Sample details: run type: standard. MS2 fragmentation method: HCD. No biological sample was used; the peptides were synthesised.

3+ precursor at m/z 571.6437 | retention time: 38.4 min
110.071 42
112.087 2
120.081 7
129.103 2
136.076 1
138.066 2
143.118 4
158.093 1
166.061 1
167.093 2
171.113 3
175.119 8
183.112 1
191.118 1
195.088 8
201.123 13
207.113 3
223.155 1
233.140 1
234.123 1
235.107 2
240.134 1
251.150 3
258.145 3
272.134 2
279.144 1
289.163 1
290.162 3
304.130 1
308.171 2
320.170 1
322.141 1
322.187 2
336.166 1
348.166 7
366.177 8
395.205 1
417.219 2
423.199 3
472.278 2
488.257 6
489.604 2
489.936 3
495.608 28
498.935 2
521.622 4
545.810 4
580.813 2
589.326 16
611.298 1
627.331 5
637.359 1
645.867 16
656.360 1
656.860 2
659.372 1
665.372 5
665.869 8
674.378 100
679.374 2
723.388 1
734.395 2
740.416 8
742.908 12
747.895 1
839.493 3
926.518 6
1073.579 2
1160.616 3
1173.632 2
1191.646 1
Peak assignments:
175.119: y1+
289.163: y2+
417.219: y3+
488.257: y4+
472.278: y8++
545.810: y9++
589.326: y10++
645.867: y11++
674.378: y12++
742.908: y13++
495.608: y13+++
366.177: b3+
423.199: b4+
158.093: y1-NH3+
272.134: y2-NH3+
627.331: y5-NH3+
740.416: y6-NH3+
926.518: y8-NH3+
1073.579: y9-NH3+
1160.616: y10-NH3+
580.813: y10-NH3++
637.359: y11-NH3++
665.372: y12-H2O++
665.869: y12-NH3++
734.395: y13-NH3++
348.166: b3-H2O+
201.123: a2+
395.205: a4+
143.118: internal GL-CO
167.093: internal HG-CO
171.113: internal GL
195.088: internal HG
207.113: internal SF-CO
223.155: internal LH-CO
235.107: internal SF
240.134: internal GLS-H2O
251.150: internal LH
258.145: internal GLS
304.130: internal SFS-H2O
308.171: internal LHG
322.141: internal SFS
110.071: imm. H
112.087: imm. R-NH3
120.081: imm. F
Best hit: DLHGLSFSVLRAQNR (very high, 99%)
Mods: none | Chemical formula: C74H121N25O22 | Precursor error: -1.5 ppm | Share of listed intensity explained: 89% | Bonds covered: 10 of 14